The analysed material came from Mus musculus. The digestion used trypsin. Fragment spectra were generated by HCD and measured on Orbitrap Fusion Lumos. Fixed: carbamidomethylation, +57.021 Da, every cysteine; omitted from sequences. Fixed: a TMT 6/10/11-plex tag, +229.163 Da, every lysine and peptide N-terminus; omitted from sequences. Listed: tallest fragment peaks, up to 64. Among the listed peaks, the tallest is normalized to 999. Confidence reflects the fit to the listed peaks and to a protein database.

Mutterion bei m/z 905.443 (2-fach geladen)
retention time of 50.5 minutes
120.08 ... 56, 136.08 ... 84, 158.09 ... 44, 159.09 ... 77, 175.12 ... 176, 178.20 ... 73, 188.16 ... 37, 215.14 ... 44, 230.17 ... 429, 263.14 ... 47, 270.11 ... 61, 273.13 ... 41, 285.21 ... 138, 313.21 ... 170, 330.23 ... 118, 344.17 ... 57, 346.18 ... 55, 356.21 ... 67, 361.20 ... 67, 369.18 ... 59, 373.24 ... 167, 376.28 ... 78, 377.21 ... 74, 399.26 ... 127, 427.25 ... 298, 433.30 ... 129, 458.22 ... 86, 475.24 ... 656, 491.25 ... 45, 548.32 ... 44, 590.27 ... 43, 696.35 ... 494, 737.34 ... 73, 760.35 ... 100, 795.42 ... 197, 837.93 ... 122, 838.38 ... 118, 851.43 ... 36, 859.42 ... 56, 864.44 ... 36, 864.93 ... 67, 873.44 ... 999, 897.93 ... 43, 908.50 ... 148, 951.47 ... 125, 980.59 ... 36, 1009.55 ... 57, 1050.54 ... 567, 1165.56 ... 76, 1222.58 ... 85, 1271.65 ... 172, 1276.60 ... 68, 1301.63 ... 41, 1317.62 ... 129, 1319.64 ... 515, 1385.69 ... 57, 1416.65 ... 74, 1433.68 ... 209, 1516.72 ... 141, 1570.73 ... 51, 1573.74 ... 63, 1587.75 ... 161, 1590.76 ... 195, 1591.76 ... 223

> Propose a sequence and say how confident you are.
M(ox)NPGDVITFDNWR (confidence 0.99)

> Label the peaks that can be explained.
precursor-CH4SO^2+ at 873.44 | y3 at 475.24 | y8 at 1050.54 | y11 at 1319.64 | b5-CH4SO at 696.35 | tag ion at 230.17 | b2-CH4SO at 427.25 | y12 at 1433.68 | b6-CH4SO at 795.42 | y1 at 175.12 | b10-CH4SO at 1271.65 | b7-CH4SO at 908.50 | y7 at 951.47 | y6 at 838.38 | b5 at 760.35 | y3-NH3 at 458.22 | y10 at 1222.58 | immonium W at 159.09 | y9 at 1165.56 | y12-NH3 at 1416.65 | b1 at 377.21 | y5 at 737.34 | y2 at 361.20 | int PGD at 270.11 | int PGDV at 369.18 | b11-CH4SO at 1385.69 | y2-NH3 at 344.17 | b8-CH4SO at 1009.55 | b6 at 859.42 | immonium F at 120.08 | b2 at 491.25 | y1-NH3 at 158.09 | y4 at 590.27 | y11-H2O at 1301.63

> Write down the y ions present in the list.
y1, y2, y3, y4, y5, y6, y7, y8, y9, y10, y11 and y12.

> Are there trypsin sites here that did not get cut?
No site was missed.

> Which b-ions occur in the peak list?
b1, b2, b5 and b6.